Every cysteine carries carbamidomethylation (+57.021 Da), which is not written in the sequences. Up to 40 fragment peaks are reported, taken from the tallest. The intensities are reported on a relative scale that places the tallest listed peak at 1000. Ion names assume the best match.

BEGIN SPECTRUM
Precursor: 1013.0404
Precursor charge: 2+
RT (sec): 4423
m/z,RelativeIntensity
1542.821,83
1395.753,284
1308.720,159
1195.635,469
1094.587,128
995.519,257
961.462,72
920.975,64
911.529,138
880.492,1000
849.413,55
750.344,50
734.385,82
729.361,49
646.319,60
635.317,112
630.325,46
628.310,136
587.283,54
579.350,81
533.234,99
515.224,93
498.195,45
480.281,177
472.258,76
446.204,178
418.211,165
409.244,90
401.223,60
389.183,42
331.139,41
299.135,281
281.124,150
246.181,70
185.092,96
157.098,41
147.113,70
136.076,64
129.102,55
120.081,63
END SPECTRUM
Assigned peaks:
147.113: y1
246.181: y2
409.244: y3
480.281: y4
579.350: y5
880.492: y8
995.519: y9
1094.587: y10
1195.635: y11
1308.720: y12
1395.753: y13
1542.821: y14
920.975: y17++
630.325: b6
129.102: y1-H2O
157.098: PS-CO internal
185.092: PS internal
281.124: PSN-H2O internal
299.135: PSN internal
446.204: PSNF internal
472.258: PGFVA internal
533.234: PSNFS internal
635.317: PGFVAY internal
646.319: PSNFSI internal
120.081: imm F
136.076: imm Y
Sequence: LAPSNFSITVDPGFVAYVK (99%)
Modifications: none
Elemental formula: C96H145N21O27
Theoretical neutral mass: 2024.0619 Da
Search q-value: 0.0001
Precursor neutral mass: 2024.066 Da
Residues whose order the peaks leave open: L1-A2, P3-N5, P12-F14

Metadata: The sample: organism: Metallosphaera javensis; material: whole cells; treatment: none (host monoculture). Digest: trypsin. Fragmentation: HCD; instrument: Orbitrap Exploris 480.